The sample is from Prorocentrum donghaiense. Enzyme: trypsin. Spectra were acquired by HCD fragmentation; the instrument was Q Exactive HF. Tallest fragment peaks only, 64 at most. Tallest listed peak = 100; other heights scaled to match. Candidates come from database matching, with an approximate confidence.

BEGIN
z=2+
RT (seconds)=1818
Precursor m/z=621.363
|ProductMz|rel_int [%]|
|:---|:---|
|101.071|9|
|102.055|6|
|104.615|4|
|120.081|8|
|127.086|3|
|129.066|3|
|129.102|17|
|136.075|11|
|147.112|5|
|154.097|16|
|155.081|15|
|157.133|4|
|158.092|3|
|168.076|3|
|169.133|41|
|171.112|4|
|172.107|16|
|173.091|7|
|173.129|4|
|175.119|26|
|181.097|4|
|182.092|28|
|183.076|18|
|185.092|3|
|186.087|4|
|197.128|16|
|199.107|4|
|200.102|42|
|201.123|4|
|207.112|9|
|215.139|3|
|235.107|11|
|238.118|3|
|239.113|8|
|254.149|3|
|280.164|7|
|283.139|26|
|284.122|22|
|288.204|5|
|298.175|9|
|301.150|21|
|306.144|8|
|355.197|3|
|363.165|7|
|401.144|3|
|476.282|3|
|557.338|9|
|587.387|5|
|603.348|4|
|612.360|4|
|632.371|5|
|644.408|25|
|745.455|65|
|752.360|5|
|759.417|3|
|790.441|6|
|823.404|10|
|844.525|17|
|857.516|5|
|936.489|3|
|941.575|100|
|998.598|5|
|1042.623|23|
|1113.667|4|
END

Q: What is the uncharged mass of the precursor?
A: (m/z − 1.00728) × 2 = 1240.711 Da.

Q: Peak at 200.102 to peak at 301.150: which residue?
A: Measured gap 101.048 versus residue mass 101.048: a match to threonine (T).

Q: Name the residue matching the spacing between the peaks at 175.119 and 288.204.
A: It works out to 113.085, which fits leucine or isoleucine (L/I) (residue mass 113.084).

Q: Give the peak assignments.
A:
- 175.12: y1 +R
- 288.20: y2 +L
- 587.39: y5 +SVI
- 644.41: y6 +G
- 745.46: y7 +T
- 844.53: y8 +V
- 941.58: y9 +P
- 1042.62: y10 +T
- 1113.67: y11 +A
- 557.34: y11 2+
- 200.10: b2 +QA
- 301.15: b3 +T
- 158.09: y1-NH3
- 182.09: b2-H2O
- 183.08: b2-NH3
- 283.14: b3-H2O
- 284.12: b3-NH3
- 101.07: a1
- 172.11: a2
- 612.36: parent-H2O 2+
- 155.08: AT-H2O internal
- 169.13: PV-CO internal
- 171.11: TP-CO internal
- 173.09: AT internal
- 173.13: VT-CO internal
- 181.10: TP-H2O internal
- 197.13: PV internal
- 199.11: TP internal
- 201.12: VT internal
- 280.16: TPV-H2O internal
- 298.18: TPV internal
- 355.20: PVTG internal

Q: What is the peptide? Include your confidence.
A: QATPVTGSVILR
Reliability: high